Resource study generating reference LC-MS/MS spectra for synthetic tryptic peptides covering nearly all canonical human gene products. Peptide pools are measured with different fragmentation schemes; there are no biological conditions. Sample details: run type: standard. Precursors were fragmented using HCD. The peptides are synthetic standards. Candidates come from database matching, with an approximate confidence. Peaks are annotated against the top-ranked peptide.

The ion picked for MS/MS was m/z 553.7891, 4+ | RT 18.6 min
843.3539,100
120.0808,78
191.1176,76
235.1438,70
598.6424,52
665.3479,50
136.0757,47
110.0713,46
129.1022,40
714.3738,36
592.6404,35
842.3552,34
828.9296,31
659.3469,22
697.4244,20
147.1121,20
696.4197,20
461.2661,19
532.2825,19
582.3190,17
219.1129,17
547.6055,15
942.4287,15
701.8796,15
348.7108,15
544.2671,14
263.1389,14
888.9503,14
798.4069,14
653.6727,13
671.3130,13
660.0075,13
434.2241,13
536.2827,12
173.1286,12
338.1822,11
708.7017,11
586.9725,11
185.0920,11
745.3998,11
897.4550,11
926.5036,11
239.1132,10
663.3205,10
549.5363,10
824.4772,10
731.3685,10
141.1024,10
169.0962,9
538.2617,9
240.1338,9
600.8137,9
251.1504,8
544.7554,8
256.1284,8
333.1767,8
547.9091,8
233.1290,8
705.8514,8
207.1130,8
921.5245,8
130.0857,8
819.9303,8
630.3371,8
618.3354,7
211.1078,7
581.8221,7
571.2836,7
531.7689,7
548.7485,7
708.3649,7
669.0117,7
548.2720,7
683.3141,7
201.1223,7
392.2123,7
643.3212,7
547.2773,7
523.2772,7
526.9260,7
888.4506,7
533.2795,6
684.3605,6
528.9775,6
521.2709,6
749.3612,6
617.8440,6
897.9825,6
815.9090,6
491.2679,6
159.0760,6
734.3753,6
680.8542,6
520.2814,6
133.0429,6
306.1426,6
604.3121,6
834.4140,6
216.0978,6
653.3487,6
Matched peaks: 110.0713 imm. H | 120.0808 imm. F | 129.1022 y1-H2O | 130.0857 y1-NH3 | 147.1121 y1 | 191.1176 a2 | 219.1129 b2 | 306.1426 b3 | 333.1767 y3 | 338.1822 internal SLH | 434.2241 y4 | 523.2772 y9-H2O 2+ | 532.2825 y9 2+ | 549.5363 prec-NH3 4+ | 571.2836 y5 | 598.6424 y15 3+ | 600.8137 y10 2+ | 665.3479 y17 3+ | 684.3605 y6 | 714.3738 y12 2+ | 798.4069 y7 | 819.9303 y14-H2O 2+ | 828.9296 y14 2+ | 888.4506 y15-H2O 2+ | 888.9503 y15-NH3 2+ | 897.4550 y15 2+ | 926.5036 y8
Potential peptides:
* AFSLHTQLNHHKNIHTGEK, 99%
Elemental formula: C97H150N32O28
Theoretical neutral mass: 2211.1297 Da
Mass error: -1.1 ppm
Share of listed intensity explained: 40%
Stretches of unproven order: A1-F2, T6-Q7, L8-N9, G17-E18